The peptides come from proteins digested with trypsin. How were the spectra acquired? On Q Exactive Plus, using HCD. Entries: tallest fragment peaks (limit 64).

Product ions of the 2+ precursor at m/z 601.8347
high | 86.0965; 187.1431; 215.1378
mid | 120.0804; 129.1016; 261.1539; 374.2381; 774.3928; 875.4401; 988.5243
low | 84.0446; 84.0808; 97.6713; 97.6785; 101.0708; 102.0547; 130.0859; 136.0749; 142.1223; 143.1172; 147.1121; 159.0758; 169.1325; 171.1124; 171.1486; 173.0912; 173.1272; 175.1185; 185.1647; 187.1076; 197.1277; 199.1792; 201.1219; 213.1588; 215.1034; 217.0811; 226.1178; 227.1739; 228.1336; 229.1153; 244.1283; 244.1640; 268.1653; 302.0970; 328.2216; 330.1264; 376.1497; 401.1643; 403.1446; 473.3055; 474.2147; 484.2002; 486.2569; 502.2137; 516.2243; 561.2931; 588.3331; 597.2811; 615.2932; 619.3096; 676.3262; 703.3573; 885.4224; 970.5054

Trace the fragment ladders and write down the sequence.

Precursor neutral mass is 1201.655 Da (m/z 601.8347, charge state 2+).

Beginning at water plus a proton (19.018), read the y ions from the C-terminus:
y1 147.1121: +128.0943 = K
y2 261.1539: +114.0418 = N
y3 374.2381: +113.0842 = L/I
y4 473.3055: +99.0674 = V
y5 588.3331: +115.0276 = D
y6 703.3573: +115.0242 = D
y7 774.3928: +71.0355 = A
y8 875.4401: +101.0473 = T
y9 988.5243: +113.0842 = L/I
Remainder from the last y ion to MH+: 214.14 = a gap, perhaps L/I + T

b series, reading in from the N-terminus, initial value a proton (1.007):
b2 215.1378: +214.1305 = a gap, perhaps L/I + T
b3 328.2216: +113.0838 = L/I

What the steps support is <gap 214.1305>LTADDVLNK; they leave the rest open. L is written for L/I.

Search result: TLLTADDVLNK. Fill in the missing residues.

TL accounts for the 214.1305 gap (calc. 214.132).
The whole peptide comes to 1201.655 Da, against 1201.655 measured.

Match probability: 0.99
Explained peaks:
187.1431	a2
215.1378	b2
86.0965	L/I immonium
988.5243	y9
875.4401	y8
774.3928	y7
129.1016	y1-H2O
261.1539	y2
374.2381	y3
199.1792	int. LL-CO
147.1121	y1
703.3573	y6
84.0808	K-NH3 immonium
227.1739	int. LL
473.3055	y4
130.0859	y1-NH3
197.1277	b2-H2O
588.3331	y5
328.2216	b3
330.1264	int. DDV
403.1446	int. TADD
244.1283	y2-NH3
187.1076	int. DV-CO
401.1643	int. ADDV
215.1034	int. DV
185.1647	int. VL-CO
213.1588	int. VL
486.2569	y9-NH3(2+)
302.0970	int. ADD
228.1336	int. LN
173.0912	int. TA